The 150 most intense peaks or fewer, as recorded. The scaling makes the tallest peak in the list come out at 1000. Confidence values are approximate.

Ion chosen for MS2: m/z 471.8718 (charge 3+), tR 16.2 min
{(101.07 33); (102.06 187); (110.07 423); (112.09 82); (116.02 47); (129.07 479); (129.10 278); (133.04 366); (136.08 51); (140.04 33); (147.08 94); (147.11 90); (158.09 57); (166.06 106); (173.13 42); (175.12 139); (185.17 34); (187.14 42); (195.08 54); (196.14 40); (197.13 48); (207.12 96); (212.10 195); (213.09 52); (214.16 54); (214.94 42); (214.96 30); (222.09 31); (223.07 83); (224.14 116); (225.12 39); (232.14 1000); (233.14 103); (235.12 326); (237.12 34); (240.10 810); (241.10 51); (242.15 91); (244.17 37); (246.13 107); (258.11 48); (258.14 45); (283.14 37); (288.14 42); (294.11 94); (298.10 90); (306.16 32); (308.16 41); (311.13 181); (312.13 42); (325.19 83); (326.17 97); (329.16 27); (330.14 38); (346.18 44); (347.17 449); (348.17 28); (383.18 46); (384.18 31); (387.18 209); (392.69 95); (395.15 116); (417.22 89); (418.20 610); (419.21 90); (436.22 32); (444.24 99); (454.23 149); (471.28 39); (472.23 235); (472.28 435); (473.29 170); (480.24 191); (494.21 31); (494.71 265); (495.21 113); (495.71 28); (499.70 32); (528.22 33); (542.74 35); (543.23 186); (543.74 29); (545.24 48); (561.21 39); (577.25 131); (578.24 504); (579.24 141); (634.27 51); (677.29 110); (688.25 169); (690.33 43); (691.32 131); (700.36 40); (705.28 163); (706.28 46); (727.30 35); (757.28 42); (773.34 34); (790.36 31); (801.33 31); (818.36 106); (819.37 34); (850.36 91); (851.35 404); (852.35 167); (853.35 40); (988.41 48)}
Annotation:
m/z 101.07: immonium Q
m/z 102.06: a1
m/z 110.07: immonium H
m/z 112.09: immonium R-NH3
m/z 133.04: immonium C(cam)
m/z 158.09: y1-NH3
m/z 175.12: y1
m/z 207.12: internal PH-CO
m/z 232.14: y2
m/z 233.14: y2 iso1
m/z 235.12: internal PH
m/z 240.10: b2-H2O
m/z 241.10: b2-H2O iso1
m/z 258.11: b2
m/z 298.10: internal HC[Carbamidomethyl]
m/z 306.16: internal APH
m/z 311.13: b3-H2O
m/z 312.13: b3-H2O iso1
m/z 329.16: y3-H2O
m/z 330.14: y3-NH3
m/z 347.17: y3
m/z 348.17: y3 iso1
m/z 395.15: internal PHC[Carbamidomethyl]
m/z 418.20: y4
m/z 419.21: y4 iso1
m/z 494.71: y8^2+
m/z 495.21: y8^2+ iso1
m/z 495.71: y8^2+ iso2
m/z 543.23: y9^2+
m/z 543.74: y9^2+ iso1
m/z 545.24: b5-H2O
m/z 561.21: y5-NH3
m/z 578.24: y5
m/z 579.24: y5 iso1
m/z 634.27: y11-NH3^2+
m/z 691.32: y6
m/z 705.28: b6-H2O
m/z 818.36: b7-H2O
m/z 819.37: b7-H2O iso1
m/z 851.35: y7
m/z 852.35: y7 iso1
m/z 853.35: y7 iso2
m/z 988.41: y8
First choice: EQAPHC[Carbamidomethyl]IC[Carbamidomethyl]AN[Deamidated]GR
Certainty: secure
Also possible: -
Molecular formula: C55H88N20O20S2
Bonds covered: 10 of 11
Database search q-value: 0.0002
Species: Homo sapiens
Order not fixed by the main ion series: E1-Q2

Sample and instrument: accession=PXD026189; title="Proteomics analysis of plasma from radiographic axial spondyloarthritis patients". Sample source (organism): Homo sapiens. The sample: material: depleted plasma; treatment: adalimumab; clinical group: axial spondyloarthritis, non-responder. Protease for the digest: trypsin. The instrument in this experiment was Q Exactive HF.